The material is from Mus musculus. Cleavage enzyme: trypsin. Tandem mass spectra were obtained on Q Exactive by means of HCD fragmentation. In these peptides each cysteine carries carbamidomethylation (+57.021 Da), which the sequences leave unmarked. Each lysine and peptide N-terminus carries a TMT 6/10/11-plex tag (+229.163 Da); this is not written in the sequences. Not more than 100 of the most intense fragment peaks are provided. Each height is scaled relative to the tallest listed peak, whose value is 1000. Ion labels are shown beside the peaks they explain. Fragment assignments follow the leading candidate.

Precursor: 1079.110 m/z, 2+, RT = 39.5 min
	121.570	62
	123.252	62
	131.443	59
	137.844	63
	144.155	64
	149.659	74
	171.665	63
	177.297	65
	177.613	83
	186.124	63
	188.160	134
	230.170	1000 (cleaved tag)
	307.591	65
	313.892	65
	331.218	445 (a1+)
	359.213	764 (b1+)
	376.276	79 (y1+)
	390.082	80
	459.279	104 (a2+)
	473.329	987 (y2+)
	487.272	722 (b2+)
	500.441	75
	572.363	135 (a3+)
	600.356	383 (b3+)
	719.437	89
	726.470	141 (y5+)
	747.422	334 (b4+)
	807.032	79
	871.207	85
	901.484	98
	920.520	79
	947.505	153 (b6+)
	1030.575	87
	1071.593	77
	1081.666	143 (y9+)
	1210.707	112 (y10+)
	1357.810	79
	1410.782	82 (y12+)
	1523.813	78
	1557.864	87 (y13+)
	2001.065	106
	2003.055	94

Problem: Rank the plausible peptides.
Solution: EQLFAEEAGARPGVPK
Posterior probability: 99%
Could also be: none close

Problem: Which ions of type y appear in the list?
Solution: y1, y2, y5, y9, y10, y12 and y13.

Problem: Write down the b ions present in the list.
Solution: b1, b2, b3, b4 and b6.